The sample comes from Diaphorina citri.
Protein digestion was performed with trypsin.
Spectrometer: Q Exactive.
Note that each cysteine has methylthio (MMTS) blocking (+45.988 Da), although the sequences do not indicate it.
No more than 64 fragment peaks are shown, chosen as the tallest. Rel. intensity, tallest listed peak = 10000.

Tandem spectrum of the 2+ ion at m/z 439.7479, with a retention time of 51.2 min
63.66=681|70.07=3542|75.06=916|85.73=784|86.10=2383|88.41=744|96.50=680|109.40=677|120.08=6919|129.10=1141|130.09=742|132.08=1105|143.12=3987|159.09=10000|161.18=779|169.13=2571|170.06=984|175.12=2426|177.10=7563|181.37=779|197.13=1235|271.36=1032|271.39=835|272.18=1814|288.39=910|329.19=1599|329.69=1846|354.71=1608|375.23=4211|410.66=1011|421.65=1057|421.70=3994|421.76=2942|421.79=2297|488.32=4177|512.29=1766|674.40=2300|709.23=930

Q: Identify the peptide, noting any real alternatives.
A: GFWITVR
Chance of being right: 0.95

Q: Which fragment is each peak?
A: 86.10 = imm(L/I), 120.08 = imm(F), 159.09 = imm(W), 175.12 = y1, 177.10 = a2, 329.19 = y5-NH3(2+), 375.23 = y3, 488.32 = y4, 674.40 = y5

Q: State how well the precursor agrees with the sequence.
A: The expected m/z is 439.7478, making the error +0.3 ppm.

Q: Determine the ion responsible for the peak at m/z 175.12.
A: mz=175.12; ion=y1; description=the last residue (R), charge 1+